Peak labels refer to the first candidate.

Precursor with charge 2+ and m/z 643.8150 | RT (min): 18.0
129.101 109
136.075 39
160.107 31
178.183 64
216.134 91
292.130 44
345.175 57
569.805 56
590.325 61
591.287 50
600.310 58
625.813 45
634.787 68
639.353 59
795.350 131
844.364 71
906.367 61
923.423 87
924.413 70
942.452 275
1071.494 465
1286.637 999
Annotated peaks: 639.353 = y(5), 942.452 = y(8), 1071.494 = y(9), 600.310 = y(10)++, 216.134 = b(2), 345.175 = b(3), 924.413 = b(8), 591.287 = y(10)-H2O++, 136.075 = imm. Y
Ranked matches:
#1 SKESTDIYSTR (prob. 99%)
Elemental formula: C53H87N15O22
Error: +0.3 ppm
Bonds covered: 5 of 10
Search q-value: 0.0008
Organism: Drosophila melanogaster
Order taken from the database: S4-D6, I7-Y8, S9-R11

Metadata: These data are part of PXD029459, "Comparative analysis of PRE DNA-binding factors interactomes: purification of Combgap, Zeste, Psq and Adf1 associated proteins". Sample from Drosophila melanogaster. Sample details: strain: S2 cells; material: nuclear extract; extract: immunoprecipitation eluate. Proteolysis: trypsin. Spectrometer: Orbitrap Fusion Lumos.